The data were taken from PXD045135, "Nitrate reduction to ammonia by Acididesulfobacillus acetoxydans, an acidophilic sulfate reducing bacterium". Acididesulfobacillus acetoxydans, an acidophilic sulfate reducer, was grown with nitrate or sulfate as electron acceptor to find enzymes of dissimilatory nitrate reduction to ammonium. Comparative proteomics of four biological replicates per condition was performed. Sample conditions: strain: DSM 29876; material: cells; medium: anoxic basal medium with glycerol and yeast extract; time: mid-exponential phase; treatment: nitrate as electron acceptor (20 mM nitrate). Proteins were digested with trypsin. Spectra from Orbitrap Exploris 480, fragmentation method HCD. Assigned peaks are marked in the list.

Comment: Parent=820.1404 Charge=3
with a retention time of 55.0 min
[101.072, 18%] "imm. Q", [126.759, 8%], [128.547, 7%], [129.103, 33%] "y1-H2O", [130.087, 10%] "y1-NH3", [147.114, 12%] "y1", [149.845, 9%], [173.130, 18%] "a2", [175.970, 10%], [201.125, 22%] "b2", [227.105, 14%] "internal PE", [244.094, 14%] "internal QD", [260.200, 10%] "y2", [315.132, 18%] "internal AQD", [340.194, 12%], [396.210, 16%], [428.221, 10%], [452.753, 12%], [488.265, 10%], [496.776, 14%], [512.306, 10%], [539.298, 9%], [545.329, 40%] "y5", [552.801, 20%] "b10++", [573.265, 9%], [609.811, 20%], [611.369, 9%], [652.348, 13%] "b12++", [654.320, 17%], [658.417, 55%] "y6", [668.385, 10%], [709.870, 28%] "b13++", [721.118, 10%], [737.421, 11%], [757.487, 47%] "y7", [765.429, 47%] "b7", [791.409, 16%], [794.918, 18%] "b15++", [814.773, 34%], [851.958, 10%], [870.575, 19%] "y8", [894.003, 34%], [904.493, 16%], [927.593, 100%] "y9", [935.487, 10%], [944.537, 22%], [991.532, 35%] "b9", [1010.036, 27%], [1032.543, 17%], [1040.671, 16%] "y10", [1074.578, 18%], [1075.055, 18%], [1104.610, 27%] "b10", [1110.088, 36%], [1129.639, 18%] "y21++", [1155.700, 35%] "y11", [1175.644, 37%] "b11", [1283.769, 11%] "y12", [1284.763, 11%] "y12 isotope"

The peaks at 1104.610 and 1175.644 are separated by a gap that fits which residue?
The two peaks differ by 71.034; this matches alanine (A), residue mass 71.037.

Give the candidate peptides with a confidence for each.
LSPDRPVPEIAQDLGLVLGDILK
ID confidence: 99%
Lower-ranked matches: -

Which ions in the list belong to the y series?
y1, y2, y5, y6, y7, y8, y9, y10, y11, y12 and y21.